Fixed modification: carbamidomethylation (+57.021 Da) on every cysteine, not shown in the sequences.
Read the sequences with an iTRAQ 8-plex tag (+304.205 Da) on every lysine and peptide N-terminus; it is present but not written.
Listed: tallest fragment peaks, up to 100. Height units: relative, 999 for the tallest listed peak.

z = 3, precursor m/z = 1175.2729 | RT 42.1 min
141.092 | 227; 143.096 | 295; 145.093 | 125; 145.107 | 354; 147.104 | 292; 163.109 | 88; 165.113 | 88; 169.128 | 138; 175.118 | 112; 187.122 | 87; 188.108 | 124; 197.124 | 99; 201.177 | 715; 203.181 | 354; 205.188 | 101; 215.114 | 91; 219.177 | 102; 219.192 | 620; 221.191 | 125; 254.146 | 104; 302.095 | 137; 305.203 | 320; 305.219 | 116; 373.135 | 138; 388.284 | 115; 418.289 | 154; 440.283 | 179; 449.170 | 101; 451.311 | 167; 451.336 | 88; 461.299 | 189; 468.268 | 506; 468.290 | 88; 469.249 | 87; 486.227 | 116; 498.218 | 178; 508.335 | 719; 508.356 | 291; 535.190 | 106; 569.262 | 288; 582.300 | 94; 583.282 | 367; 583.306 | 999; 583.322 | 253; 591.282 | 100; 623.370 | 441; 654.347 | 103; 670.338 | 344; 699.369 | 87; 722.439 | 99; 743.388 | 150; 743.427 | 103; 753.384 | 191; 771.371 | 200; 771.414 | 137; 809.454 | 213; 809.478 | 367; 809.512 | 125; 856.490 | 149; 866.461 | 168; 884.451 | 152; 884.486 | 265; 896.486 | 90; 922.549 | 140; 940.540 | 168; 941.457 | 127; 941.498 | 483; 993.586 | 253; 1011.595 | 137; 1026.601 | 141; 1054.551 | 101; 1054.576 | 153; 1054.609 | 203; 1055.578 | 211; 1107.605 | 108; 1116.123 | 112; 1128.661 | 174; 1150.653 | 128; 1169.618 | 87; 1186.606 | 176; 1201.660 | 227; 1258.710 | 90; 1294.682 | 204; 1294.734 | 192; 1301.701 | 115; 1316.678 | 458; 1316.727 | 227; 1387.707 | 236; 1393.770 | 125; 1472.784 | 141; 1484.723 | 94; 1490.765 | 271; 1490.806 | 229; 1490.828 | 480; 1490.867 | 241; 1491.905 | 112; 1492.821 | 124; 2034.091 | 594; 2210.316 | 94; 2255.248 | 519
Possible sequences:
  YDSTLGIFDADVKPVGEDAISVDGK (firm, 99%)
Modified residues: only the fixed ones | Molecular formula: C136[13C]21H251N36[15N]3O51 | Cleavages seen: 21 of 24 | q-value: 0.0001
What each peak is: 373.14 (internal-GEDA), 440.28 (a1), 449.17 (internal-FDAD), 451.31 (y1), 468.27 (b1), 498.22 (internal-PVGED), 508.34 (y2), 569.26 (internal-PVGEDA), 583.31 (b2), 623.37 (y3), 670.34 (b3), 722.44 (y4), 743.39 (a4), 753.38 (b4-H2O), 771.37 (b4), 809.48 (y5), 866.46 (b5-H2O), 884.45 (b5), 922.55 (y6), 941.50 (b6), 993.59 (y7), 1011.60 (y14++), 1054.58 (b7), 1169.62 (prec-NH3+++), 1201.66 (b8), 1294.68 (y10), 1301.70 (b19++), 1316.68 (b9), 1387.71 (b10), 1393.77 (y11), 1472.78 (y12-H2O), 1484.72 (b11-H2O), 1490.81 (y12), 2034.09 (b13)

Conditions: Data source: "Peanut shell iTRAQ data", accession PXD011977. Material from Arachis hypogaea was analysed. Sample details: run type: fraction series; material: shell; extract: high-pH reversed-phase peptide fraction; itraq channels: mixed treatment conditions. The protein sample was treated with trypsin for digestion. The mass spectrometer used for acquisition was TripleTOF 5600.